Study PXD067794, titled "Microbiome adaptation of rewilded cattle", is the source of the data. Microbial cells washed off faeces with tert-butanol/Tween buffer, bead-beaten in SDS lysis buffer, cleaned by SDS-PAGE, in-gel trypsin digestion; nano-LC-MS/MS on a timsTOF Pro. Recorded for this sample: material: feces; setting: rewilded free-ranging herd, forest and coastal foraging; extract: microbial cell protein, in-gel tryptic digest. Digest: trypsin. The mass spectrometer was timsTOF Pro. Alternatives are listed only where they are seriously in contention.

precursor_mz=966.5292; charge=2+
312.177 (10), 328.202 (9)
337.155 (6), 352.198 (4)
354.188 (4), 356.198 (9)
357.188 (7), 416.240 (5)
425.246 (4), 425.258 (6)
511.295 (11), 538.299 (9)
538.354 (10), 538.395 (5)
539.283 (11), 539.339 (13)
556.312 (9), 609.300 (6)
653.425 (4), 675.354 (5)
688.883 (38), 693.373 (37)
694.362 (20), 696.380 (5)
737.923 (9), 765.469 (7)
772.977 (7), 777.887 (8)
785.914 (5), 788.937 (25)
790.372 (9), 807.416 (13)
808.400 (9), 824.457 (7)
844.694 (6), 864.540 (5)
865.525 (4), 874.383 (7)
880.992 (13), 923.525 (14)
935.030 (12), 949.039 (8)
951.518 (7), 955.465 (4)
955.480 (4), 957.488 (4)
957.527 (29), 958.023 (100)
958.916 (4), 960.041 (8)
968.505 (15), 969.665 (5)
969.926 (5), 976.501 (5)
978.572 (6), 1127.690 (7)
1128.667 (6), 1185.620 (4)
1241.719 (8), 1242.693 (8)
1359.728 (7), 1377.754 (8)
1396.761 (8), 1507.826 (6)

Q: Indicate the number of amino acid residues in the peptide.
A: It contains 17 residues.

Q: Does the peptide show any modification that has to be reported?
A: Nope.

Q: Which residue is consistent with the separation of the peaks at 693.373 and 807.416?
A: The gap amounts to 114.043; the matching residue is asparagine (N) at residue mass 114.043.

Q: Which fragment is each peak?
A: 312.177 [y2 +HR], 425.258 [y3 +I], 538.354 [y4 +I], 765.469 [y6 +NL], 864.540 [y7 +V], 978.572 [y8 +N], 688.883 [y11++ +HNF], 788.937 [y13++ +SI], 824.457 [y14++ +A], 880.992 [y15++ +L], 356.198 [b4], 556.312 [b6 +SI], 693.373 [b7 +H], 807.416 [b8 +N], 1507.826 [b14], 1359.728 [y11-NH3], 538.299 [b6-H2O], 539.283 [b6-NH3], 675.354 [b7-H2O], 790.372 [b8-NH3], 957.527 [p-H2O++], 958.023 [p-NH3++]

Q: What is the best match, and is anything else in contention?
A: GNLASIHNFNVNLIIHR - 0.99

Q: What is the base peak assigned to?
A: The peak at m/z 958.023 is assigned to p-NH3++, which represents the whole peptide after loss of ammonia.

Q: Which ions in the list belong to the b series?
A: b4, b6, b7, b8 and b14.

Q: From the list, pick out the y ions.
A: y2, y3, y4, y6, y7, y8, y11, y13, y14 and y15.